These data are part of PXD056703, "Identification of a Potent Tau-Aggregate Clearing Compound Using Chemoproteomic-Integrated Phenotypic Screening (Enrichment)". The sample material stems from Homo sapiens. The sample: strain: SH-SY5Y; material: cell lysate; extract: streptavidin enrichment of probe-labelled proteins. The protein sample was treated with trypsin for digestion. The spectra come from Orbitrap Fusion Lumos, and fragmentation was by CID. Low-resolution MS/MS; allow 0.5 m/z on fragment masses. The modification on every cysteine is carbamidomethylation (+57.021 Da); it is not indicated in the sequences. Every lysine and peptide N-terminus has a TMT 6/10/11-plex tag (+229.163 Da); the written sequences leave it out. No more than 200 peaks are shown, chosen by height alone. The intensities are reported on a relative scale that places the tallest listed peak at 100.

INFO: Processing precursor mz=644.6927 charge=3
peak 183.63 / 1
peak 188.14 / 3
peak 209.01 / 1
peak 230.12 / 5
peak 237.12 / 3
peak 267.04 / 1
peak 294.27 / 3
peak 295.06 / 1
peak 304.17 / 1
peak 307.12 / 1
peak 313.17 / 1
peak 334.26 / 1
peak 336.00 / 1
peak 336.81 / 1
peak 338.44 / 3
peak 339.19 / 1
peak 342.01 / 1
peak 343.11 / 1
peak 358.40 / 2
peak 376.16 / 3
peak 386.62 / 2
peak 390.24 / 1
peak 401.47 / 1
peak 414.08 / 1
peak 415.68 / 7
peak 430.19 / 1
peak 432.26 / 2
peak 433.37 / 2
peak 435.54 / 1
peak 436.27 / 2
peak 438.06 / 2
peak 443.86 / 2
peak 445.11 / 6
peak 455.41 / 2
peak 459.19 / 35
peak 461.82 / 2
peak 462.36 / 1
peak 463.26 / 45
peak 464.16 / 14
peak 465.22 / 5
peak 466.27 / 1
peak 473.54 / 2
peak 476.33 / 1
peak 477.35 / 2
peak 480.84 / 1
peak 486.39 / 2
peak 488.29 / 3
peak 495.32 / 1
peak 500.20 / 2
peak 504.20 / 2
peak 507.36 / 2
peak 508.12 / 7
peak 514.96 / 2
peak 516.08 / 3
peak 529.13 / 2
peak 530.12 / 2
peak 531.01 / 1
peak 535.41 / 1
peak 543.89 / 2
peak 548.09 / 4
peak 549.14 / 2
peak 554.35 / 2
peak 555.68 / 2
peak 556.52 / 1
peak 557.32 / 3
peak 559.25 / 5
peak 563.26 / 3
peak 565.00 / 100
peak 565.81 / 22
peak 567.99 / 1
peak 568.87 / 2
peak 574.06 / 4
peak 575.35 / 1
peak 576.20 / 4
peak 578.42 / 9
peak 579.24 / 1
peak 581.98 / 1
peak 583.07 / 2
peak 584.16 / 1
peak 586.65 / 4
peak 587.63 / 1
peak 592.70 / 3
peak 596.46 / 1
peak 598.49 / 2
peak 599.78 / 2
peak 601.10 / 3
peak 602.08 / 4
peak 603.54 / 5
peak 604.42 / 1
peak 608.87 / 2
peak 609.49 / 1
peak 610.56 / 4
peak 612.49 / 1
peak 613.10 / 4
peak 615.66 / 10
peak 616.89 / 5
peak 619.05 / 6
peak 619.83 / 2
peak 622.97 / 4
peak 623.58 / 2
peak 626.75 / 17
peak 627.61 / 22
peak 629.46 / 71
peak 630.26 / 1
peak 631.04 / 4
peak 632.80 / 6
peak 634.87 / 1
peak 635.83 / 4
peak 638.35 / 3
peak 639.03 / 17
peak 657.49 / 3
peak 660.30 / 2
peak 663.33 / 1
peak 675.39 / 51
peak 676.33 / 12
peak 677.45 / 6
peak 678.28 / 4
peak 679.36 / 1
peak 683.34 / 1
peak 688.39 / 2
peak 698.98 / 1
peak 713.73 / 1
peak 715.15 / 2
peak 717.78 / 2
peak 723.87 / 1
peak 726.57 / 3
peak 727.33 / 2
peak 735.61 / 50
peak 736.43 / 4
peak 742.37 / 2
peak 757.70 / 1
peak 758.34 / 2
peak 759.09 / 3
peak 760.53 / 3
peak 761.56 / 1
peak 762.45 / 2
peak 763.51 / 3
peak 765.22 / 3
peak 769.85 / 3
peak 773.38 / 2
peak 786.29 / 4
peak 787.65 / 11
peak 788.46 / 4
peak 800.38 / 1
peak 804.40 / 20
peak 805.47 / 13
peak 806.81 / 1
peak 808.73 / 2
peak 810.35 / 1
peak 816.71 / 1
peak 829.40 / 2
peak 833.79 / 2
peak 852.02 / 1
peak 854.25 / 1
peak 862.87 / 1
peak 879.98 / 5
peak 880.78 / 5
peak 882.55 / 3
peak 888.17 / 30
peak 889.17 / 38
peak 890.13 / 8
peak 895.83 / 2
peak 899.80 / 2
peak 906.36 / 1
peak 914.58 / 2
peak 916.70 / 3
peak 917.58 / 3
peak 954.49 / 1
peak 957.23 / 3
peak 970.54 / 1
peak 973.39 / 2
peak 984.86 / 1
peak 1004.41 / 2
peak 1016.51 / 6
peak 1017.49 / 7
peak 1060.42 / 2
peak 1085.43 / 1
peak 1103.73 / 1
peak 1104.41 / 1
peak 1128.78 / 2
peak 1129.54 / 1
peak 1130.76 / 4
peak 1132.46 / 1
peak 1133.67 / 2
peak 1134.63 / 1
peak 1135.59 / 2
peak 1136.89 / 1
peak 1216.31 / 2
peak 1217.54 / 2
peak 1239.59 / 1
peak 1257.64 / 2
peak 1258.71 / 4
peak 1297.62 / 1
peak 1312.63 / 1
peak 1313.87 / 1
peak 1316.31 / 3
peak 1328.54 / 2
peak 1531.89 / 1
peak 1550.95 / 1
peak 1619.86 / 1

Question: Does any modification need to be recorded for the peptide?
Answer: No reportable modification.

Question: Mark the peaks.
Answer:
y2 463.26
y3 578.42
y4 675.39
y5 804.40
y7 1016.51
b5 916.70
b5^2 459.19
b6^2 507.36
b7 1128.78
b7^2 565.00
b8^2 629.46
b10^2 735.61
p-18^3 639.03
y2 iso1 464.16
y3 iso1 579.24
y4 iso1 676.33
y5 iso1 805.47

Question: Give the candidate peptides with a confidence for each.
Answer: KQGGSPDEPDSK (99%)

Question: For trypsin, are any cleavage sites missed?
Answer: n = 1; after K1.